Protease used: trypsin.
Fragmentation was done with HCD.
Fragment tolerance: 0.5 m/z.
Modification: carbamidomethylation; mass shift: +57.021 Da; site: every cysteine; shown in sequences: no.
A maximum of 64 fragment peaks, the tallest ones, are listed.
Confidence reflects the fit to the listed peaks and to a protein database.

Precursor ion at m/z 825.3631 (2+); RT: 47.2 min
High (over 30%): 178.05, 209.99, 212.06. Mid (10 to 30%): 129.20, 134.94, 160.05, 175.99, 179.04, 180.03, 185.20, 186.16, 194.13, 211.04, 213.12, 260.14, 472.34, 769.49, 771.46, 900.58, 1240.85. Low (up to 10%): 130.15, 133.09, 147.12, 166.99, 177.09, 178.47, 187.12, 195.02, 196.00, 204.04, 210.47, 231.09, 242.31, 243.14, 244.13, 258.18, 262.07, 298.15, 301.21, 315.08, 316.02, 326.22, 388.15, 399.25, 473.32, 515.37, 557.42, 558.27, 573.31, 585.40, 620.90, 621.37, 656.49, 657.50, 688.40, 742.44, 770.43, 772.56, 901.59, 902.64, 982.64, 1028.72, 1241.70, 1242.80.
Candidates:
1. ADQFANEWGQSGKDP | low
Precursor neutral mass: 1648.712 Da
Peaks accounted for: 231.09 is y2, 298.15 is b3-NH3, 315.08 is b3, 399.25 is y4-NH3, 515.37 is b5-H2O, 688.40 is y7